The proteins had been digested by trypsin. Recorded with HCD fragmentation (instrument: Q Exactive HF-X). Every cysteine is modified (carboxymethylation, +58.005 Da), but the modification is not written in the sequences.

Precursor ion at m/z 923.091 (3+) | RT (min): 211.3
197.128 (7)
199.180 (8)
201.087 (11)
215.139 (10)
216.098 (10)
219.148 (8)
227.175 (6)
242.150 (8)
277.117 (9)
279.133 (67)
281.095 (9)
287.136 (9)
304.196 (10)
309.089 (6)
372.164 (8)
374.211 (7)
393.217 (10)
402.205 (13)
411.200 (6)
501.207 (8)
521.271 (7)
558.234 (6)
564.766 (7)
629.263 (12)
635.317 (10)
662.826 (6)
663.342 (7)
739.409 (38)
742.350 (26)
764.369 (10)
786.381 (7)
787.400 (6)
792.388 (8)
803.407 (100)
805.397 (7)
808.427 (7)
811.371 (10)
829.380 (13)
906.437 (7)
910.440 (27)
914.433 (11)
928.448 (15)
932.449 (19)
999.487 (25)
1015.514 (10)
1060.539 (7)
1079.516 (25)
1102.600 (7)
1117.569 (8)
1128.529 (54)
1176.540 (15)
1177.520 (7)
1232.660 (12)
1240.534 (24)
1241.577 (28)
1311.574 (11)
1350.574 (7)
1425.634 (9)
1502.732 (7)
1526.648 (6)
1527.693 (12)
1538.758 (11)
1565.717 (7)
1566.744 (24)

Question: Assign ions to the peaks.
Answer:
803.407  y7
1128.529  b10
739.409  y7-CH4SO
910.440  b8-H2O
742.350  b6
1079.516  y9
999.487  b9
1240.534  y10
932.449  y8
928.448  b8
1176.540  y10-CH4SO
402.205  y7 2+
829.380  b7
629.263  b5
1311.574  y11
201.087  internal-AE
914.433  y8-H2O
215.139  internal-IT
393.217  y3
764.369  b14 2+
811.371  b7-H2O
635.317  y5
1015.514  y9-CH4SO
216.098  internal-TN
281.095  internal-CF-CO
1425.634  y12
287.136  internal-TNA
277.117  internal-FE
372.164  b3
242.150  internal-QL
501.207  b4
197.128  internal-IT-H2O
786.381  y7-NH3
521.271  y4
564.766  b10 2+
309.089  internal-CF
1526.648  y13
662.826  b12-H2O 2+
558.234  internal-PANQM(ox)
411.200  internal-PANQ

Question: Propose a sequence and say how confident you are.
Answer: AYHEQLSVAEITNACFEPANQM(ox)VK
Posterior probability: 99%

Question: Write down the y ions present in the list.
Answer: y3, y4, y5, y7, y8, y9, y10, y11, y12 and y13.